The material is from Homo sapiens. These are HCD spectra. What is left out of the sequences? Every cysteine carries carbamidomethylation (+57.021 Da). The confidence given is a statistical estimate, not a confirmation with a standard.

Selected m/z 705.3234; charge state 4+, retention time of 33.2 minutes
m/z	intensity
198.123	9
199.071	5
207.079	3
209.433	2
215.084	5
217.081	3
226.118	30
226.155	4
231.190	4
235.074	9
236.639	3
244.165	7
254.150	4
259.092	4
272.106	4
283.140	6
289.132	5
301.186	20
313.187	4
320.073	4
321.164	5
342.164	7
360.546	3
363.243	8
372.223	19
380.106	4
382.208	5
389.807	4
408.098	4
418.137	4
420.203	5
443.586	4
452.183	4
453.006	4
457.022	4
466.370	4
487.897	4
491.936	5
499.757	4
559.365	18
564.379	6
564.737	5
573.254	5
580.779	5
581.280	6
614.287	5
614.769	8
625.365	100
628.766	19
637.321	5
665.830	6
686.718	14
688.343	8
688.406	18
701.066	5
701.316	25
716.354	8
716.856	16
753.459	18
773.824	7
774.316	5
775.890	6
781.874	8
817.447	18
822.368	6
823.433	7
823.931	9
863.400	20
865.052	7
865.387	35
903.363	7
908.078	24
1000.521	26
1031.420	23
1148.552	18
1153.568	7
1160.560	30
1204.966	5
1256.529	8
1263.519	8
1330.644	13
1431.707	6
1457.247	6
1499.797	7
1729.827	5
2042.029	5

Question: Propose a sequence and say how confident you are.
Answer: PQGAVRDDCEQMTGLCSCKPGVAGPK
Assignment confidence: near certain, 99%
Competing matches: n/a

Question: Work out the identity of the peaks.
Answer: 244.165 y2, 301.186 y3, 372.223 y4, 625.365 y7, 313.187 y7^2, 753.459 y8, 1000.521 y10, 1160.560 y11, 580.779 y11^2, 637.321 y12^2, 1330.644 y13, 665.830 y13^2, 1431.707 y14, 716.354 y14^2, 781.874 y15^2, 822.368 y22^3, 865.052 y24^3, 226.118 b2, 283.140 b3, 420.203 b8^2, 564.737 b10^2, 1256.529 b11, 628.766 b11^2, 226.155 y2-H2O, 198.123 a2, 701.066 prec-NH3^4, 254.150 int. PGV, 289.132 int. CK, 382.208 int. PGVAG, 408.098 int. CSC, 418.137 int. CEQ, 581.280 y11^2 13C